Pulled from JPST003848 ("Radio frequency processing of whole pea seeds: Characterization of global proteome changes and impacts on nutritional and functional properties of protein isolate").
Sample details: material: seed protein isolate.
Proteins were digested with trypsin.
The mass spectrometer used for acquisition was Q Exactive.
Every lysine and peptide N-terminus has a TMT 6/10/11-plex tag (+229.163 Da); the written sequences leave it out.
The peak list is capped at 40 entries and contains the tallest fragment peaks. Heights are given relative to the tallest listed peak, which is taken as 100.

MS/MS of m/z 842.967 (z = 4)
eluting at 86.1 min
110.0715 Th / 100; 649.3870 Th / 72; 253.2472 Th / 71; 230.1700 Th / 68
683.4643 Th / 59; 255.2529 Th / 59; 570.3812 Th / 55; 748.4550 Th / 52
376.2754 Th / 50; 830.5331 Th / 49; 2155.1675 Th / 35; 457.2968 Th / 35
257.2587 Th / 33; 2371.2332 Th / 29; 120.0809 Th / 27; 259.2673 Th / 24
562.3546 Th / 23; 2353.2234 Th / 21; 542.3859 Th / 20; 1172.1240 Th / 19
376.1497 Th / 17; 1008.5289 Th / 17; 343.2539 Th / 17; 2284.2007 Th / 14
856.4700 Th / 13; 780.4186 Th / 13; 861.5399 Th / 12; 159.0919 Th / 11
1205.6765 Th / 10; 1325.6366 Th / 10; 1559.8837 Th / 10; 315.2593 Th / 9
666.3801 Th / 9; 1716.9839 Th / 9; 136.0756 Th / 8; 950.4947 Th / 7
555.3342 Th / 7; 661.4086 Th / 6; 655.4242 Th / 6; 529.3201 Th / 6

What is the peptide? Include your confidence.
LNLLFPYDIEIRPPEDESHLVSWK, probability 99%

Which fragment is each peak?
110.0715: imm H
120.0809: imm F
136.0756: imm Y
159.0919: imm W
230.1700: whole tag
315.2593: a(1)
343.2539: b(1)
376.1497: internal PYD
376.2754: y(1)
457.2968: b(2)
542.3859: a(3)
562.3546: y(2)
570.3812: b(3)
649.3870: y(3)
683.4643: b(4)
748.4550: y(4)
830.5331: b(5)
861.5399: y(5)
1205.6765: b(8)
1716.9839: b(12)
2155.1675: b(16)
2284.2007: b(17)
2353.2234: b(18)-H2O
2371.2332: b(18)

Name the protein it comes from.
AAA+ ATPase domain-containing protein (KIW84_070795, A0A9D4VH48, Pisum sativum), residues 322 to 345.

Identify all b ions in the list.
b1, b2, b3, b4, b5, b8, b12, b16, b17 and b18.

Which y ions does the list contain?
y1, y2, y3, y4 and y5.